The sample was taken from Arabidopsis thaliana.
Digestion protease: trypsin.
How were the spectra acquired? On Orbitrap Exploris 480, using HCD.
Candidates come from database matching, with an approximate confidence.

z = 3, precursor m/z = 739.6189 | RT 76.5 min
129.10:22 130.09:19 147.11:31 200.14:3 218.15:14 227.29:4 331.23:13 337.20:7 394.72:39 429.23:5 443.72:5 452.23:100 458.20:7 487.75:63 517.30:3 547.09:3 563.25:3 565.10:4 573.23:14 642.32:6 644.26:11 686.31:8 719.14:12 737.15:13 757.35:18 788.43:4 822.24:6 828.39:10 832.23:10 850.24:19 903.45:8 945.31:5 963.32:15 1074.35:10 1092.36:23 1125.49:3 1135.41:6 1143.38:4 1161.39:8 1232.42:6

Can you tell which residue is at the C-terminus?
Lysine, i.e. K.

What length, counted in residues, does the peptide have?
19 residues.

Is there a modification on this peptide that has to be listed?
Yes, list methylthio (MMTS) blocking on C2, methylthio (MMTS) blocking on C3 and trioxidation on C10.

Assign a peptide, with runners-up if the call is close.
EC[Methylthio]C[Methylthio]HGDLLEC[Trioxidation]ADDRADLAK 0.90

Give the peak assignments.
m/z 147.11: y1
m/z 218.15: y2
m/z 331.23: y3
m/z 517.30: y5
m/z 337.20: y6^2
m/z 788.43: y7
m/z 394.72: y7^2
m/z 903.45: y8
m/z 452.23: y8^2
m/z 487.75: y9^2
m/z 1125.49: y10
m/z 563.25: y10^2
m/z 565.10: b4
m/z 737.15: b6
m/z 850.24: b7
m/z 963.32: b8
m/z 1092.36: b9
m/z 129.10: y1-H2O
m/z 130.09: y1-NH3
m/z 200.14: y2-H2O
m/z 443.72: y8-NH3^2
m/z 547.09: b4-H2O
m/z 719.14: b6-H2O
m/z 832.23: b7-H2O
m/z 945.31: b8-H2O
m/z 1074.35: b9-H2O
m/z 822.24: a7
m/z 458.20: ADDR internal

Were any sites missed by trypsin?
The chain stayed uncut after R14, which makes 1.

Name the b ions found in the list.
b4, b6, b7, b8 and b9.

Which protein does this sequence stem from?
Albumin (ALB, P02769, Bos taurus), residues 267 to 285 (other genes whose proteins hold it: 1).